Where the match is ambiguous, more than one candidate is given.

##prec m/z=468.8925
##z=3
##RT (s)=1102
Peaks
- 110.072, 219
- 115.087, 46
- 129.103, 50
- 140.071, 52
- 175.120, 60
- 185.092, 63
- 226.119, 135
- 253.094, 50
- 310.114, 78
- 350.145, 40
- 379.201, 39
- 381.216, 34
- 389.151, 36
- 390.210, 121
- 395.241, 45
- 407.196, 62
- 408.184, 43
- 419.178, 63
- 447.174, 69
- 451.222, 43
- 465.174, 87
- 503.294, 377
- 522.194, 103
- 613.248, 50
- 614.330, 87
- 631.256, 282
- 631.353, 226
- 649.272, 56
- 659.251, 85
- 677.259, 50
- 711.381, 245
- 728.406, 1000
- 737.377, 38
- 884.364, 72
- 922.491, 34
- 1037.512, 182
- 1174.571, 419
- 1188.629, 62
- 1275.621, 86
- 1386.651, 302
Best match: ETHDGHPQLTNR
Probability: 0.99
Other possibilities: -
Error: +1.1 ppm
Explained intensity: 75%
Bonds covered: 9 of 11
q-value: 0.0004
Precursor neutral mass: 1403.656 Da
Residues whose order the peaks leave open: G5-H6, T10-N11
Ion assignments:
* 175.120 = y1
* 390.210 = y3
* 503.294 = y4
* 631.353 = y5
* 728.406 = y6
* 922.491 = y8
* 1037.512 = y9
* 1174.571 = y10
* 1275.621 = y11
* 677.259 = b6
* 614.330 = y5-17
* 711.381 = y6-17
* 350.145 = b3-18
* 465.174 = b4-18
* 522.194 = b5-18
* 659.251 = b6-18
* 884.364 = b8-18
* 649.272 = a6
* 226.119 = internal PQ
* 253.094 = internal HD
* 310.114 = internal HDG
* 447.174 = internal HDGH
* 110.072 = H immonium

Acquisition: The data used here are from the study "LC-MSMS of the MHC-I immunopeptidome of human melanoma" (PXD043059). This sample is of Homo sapiens origin. Sample conditions: extract: MHC class I immunoprecipitated peptides. No digest: the peptides were measured without adding a protease. Instrument | orbitrap.